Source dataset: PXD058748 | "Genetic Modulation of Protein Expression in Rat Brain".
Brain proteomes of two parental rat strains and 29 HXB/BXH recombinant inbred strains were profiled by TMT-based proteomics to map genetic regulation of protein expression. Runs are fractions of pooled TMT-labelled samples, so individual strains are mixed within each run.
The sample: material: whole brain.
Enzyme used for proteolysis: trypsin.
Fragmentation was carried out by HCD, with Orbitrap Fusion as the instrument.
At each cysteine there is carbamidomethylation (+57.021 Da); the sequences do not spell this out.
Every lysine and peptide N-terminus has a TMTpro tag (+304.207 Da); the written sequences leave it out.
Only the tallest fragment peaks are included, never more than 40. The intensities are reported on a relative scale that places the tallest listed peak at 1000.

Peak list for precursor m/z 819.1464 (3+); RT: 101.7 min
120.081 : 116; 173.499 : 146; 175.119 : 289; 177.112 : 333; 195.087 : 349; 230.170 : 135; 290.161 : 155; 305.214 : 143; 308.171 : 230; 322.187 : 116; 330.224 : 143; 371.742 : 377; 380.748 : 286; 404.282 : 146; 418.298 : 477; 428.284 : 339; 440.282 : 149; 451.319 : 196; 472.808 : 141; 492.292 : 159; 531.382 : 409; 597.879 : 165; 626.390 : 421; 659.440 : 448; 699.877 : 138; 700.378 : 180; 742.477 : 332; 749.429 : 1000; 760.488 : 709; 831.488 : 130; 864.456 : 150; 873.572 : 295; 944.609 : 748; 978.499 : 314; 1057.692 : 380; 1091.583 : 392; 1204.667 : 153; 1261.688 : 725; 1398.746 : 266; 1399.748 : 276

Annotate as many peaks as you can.
y1 = 175.12, y2 = 322.19, y4 = 492.29, y7 = 749.43, y8 = 864.46, y9 = 978.50, y10 = 1091.58, y11 = 1204.67, y12 = 1261.69, y13 = 1398.75, y13²⁺ = 699.88, b1 = 418.30, b2 = 531.38, b3 = 659.44, b4 = 760.49, b5 = 873.57, b6 = 944.61, b7 = 1057.69, b8²⁺ = 597.88, b9²⁺ = 626.39, b4-H2O = 742.48, internal-HG = 195.09, internal-LHG = 308.17, imm F = 120.08, cleaved tag = 305.21, y13²⁺ 13C = 700.38, y13 13C = 1399.75

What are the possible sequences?
LLQTIALHGLLNDGTVGIFR (99%)

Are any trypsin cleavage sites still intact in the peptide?
No.

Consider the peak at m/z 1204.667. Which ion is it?
The identity of the m/z 1204.667 peak is y11: the last 11 residues (LLNDGTVGIFR), charge 1+.

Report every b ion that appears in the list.
b1, b2, b3, b4, b5, b6, b7, b8 and b9.